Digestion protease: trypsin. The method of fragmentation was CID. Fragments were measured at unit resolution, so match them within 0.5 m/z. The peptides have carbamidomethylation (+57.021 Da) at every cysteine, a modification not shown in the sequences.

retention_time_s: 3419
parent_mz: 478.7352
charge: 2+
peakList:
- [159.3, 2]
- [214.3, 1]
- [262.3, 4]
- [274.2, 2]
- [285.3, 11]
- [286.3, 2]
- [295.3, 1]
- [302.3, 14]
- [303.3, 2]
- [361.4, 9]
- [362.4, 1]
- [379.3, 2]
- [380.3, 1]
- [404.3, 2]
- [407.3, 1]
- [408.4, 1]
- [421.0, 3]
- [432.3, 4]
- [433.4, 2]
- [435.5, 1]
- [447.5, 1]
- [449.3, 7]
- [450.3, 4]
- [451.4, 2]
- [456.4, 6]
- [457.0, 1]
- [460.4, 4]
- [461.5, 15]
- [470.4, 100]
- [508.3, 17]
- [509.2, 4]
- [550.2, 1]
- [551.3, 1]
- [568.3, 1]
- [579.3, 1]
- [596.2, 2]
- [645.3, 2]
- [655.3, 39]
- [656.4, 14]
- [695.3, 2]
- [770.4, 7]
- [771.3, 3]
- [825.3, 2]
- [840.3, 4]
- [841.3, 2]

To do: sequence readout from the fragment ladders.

The precursor appears at m/z 478.7352 with charge 2+; its neutral mass is 955.456 Da.

y ions read from the C-terminal end; the starting point is water plus a proton (19.018):
y2 262.3: +243.3 = a gap that fits D + K/Q, or E + N, or G + W, or R + S (order open)
y3 361.4: +99.1 = V
y4 508.3: +146.9 = F
y5 655.3: +147.0 = F
y6 770.4: +115.1 = D
From the end of the y ladder to the whole peptide (MH+): 186.1 = W

b ladder, read from the N-terminal end, beginning with a proton (1.007):
b2 302.3: +301.3 = a gap that fits D + W (order open)
b3 449.3: +147.0 = F
b4 596.2: +146.9 = F
Last b -> MH+ - H2O (whole peptide): 342.3 = a gap that fits R + W (order open)

Sequence with mass gaps: WDFFV<243.3>.

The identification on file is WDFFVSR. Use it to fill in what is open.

The gap of 243.3 is SR, calculated 243.133.
The whole peptide comes to 955.455 Da, against 955.456 measured.

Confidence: 0.99
Fragment matches:
mz,ion
262.3,y2 +SR
361.4,y3 +V
508.3,y4 +F
655.3,y5 +F
770.4,y6 +D
302.3,b2 +WD
449.3,b3 +F
596.2,b4 +F
362.4,y3 M+1
509.2,y4 M+1
656.4,y5 M+1
771.3,y6 M+1